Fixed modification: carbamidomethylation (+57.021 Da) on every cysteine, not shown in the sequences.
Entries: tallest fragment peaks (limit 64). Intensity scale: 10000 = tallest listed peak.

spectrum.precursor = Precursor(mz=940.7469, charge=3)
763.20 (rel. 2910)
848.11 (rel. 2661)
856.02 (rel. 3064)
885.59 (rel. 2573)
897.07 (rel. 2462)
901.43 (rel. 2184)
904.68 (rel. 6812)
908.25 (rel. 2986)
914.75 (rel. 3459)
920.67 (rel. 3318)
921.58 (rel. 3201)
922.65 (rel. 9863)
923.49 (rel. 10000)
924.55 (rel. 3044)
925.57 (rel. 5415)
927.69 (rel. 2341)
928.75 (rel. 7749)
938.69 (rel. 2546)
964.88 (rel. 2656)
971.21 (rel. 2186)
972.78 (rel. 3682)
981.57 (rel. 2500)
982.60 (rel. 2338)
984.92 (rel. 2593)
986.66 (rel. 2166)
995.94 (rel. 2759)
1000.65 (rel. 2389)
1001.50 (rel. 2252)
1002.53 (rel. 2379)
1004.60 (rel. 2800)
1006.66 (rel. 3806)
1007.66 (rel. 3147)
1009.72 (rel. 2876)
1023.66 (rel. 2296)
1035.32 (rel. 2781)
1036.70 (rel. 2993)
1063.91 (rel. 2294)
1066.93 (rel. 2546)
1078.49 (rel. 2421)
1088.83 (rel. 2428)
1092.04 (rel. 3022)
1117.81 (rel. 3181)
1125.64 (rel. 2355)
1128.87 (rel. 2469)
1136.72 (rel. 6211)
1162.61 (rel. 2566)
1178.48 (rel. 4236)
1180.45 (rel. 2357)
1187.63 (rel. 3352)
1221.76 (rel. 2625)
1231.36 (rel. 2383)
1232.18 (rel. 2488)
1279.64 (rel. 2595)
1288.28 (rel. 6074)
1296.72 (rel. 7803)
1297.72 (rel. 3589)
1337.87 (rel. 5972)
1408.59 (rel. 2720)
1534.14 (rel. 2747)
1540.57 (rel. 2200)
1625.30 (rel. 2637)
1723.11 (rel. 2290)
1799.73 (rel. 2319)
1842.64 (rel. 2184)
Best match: QACSPCSSQSSSSGICTDFWDLLVK
Probability: 90%
PTMs: only the fixed ones
Elemental formula: C117H182N32O43S3
Calculated monoisotopic mass: 2819.2201 Da
Matched intensity: 26%
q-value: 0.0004
Protein match: E3 ubiquitin-protein ligase HUWE1 (Huwe1, Q7TMY8)
Organism: Mus musculus
Peak labels:
m/z 1296.72: y10
m/z 1136.72: y9
m/z 1288.28: b23++
m/z 1337.87: b24++
m/z 1006.66: b9 or y18-H2O++
m/z 1297.72: y10 13C
m/z 1187.63: y21++
m/z 920.67: y7
m/z 1117.81: b20++
m/z 908.25: y16++
m/z 763.20: b15++
m/z 1162.61: b11-H2O
m/z 1231.36: y22++
m/z 1180.45: b11

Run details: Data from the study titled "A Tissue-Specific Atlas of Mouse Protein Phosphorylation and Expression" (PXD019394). Species of origin: Mus musculus. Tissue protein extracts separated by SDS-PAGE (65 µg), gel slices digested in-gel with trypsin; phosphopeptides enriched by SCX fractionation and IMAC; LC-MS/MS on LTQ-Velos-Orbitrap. The sample: run type: fraction series; material: brain; extract: whole proteome, in-gel tryptic digest; fraction: 1. Enzymatic digestion was performed using trypsin. Fragmentation mode: CID. Low-resolution MS/MS; allow 0.5 m/z on fragment masses.